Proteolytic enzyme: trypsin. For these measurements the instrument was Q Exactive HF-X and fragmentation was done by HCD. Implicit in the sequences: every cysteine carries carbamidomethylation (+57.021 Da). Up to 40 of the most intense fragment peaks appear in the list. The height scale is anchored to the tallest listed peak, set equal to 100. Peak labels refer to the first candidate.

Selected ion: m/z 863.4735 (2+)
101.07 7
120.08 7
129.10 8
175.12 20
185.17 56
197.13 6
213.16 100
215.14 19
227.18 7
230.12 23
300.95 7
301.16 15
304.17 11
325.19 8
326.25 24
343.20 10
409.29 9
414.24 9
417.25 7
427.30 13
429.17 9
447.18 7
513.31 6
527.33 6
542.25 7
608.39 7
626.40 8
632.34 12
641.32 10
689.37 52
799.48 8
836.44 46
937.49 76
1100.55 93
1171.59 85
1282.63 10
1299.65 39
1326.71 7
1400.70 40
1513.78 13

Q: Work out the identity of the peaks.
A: 101.07 (imm Q) | 120.08 (imm F) | 175.12 (y1) | 185.17 (a2) | 197.13 (int LT-H2O) | 213.16 (b2) | 215.14 (int LT) | 227.18 (int LL) | 230.12 (int TQ) | 301.16 (int TQA) | 304.17 (y2) | 325.19 (int LTQ-H2O) | 326.25 (b3) | 343.20 (int LTQ) | 409.29 (b4-H2O) | 414.24 (int LTQA) | 417.25 (y3) | 427.30 (b4) | 608.39 (b6-H2O) | 626.40 (b6) | 632.34 (y5) | 641.32 (y11-H2O^2) | 689.37 (y6) | 836.44 (y7) | 937.49 (y8) | 1100.55 (y9) | 1171.59 (y10) | 1282.63 (y11-NH3) | 1299.65 (y11) | 1400.70 (y12) | 1513.78 (y13)

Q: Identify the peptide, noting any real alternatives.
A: VLLTQAYTFGSQIER
P(correct): 99%